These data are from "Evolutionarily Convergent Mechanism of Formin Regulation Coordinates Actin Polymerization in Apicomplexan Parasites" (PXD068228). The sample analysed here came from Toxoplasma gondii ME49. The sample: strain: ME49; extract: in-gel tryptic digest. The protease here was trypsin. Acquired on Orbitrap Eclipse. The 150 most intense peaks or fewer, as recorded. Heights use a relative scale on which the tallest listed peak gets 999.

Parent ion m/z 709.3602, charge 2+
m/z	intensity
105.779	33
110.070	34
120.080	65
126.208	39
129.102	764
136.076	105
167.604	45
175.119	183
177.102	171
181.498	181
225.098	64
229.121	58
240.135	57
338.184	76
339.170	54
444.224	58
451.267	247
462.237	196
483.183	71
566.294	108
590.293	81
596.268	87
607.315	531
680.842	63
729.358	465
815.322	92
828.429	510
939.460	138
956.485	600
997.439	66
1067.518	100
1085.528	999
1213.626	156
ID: GFKEQVYDIYR
Conf.: secure, 99%
Modifications: none; Monoisotopic mass: 1416.7038 Da; Error: +1.5 ppm; Intensity explained: 74%; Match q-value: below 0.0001; Protein: RNA helicase (TGME49_256770, A0A125YSV6); Neutral mass: 1416.706 Da; Residues whose order the peaks leave open: G1-F2
Labelled peaks:
m/z 120.080: imm(F)
m/z 136.076: imm(Y)
m/z 175.119: y1
m/z 177.102: a2
m/z 338.184: y2
m/z 444.224: b4-H2O
m/z 451.267: y3
m/z 462.237: b4
m/z 566.294: y4
m/z 590.293: b5
m/z 607.315: y9++
m/z 729.358: y5
m/z 828.429: y6
m/z 939.460: y7-NH3
m/z 956.485: y7
m/z 1067.518: y8-H2O
m/z 1085.528: y8
m/z 1213.626: y9